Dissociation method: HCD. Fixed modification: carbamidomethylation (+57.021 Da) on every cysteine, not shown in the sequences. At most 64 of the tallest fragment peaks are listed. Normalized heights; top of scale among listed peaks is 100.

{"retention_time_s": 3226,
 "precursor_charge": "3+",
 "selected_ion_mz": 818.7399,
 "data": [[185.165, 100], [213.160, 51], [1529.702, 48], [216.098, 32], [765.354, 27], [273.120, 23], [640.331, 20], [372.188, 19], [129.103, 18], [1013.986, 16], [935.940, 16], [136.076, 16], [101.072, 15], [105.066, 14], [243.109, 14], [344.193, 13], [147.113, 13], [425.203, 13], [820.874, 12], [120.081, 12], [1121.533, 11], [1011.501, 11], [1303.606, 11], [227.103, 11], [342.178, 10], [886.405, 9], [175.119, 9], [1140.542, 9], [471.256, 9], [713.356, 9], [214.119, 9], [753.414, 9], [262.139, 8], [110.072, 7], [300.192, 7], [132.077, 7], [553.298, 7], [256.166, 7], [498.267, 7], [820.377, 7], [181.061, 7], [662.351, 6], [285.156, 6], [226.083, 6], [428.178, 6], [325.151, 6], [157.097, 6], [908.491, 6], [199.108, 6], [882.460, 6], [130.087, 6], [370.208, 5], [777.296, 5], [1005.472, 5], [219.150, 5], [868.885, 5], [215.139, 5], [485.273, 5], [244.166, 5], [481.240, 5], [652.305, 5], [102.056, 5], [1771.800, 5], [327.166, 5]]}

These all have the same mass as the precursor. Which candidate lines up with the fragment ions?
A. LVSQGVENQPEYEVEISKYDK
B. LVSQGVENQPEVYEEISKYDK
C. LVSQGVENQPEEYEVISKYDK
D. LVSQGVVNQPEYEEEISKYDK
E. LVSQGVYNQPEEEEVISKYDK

LVSQGVVNQPEYEEEISKYDK, candidate D. Matching b and y ions: 13 for A, 14 for B, 12 for C, 21 for D and 12 for E.

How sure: 0.99
Annotation: {"101.072": "immonium Q", "102.056": "immonium E", "129.103": "y1-H2O", "130.087": "y1-NH3", "136.076": "immonium Y", "147.113": "y1", "157.097": "internal GV", "185.165": "a2", "199.108": "internal PE-CO", "213.160": "b2", "214.119": "internal VN", "216.098": "internal SQ", "227.103": "internal PE", "243.109": "internal NQ", "256.166": "internal GVV", "262.139": "y2", "273.120": "internal SQG", "285.156": "internal QGV", "300.192": "b3", "342.178": "internal VNQ", "370.208": "internal GVVN", "372.188": "internal VSQG", "425.203": "y3", "485.273": "b5", "553.298": "y4", "640.331": "y5", "652.305": "y10^2", "753.414": "y6", "765.354": "y12^2", "777.296": "internal PEYEEE", "820.377": "y13-H2O^2", "820.874": "y13-NH3^2", "882.460": "y7", "886.405": "y14^2", "908.491": "b9-NH3", "935.940": "y15^2", "1005.472": "y17-NH3^2", "1011.501": "y8", "1013.986": "y17^2", "1121.533": "y19^2", "1140.542": "y9", "1303.606": "y10", "1529.702": "y12", "1771.800": "y14"}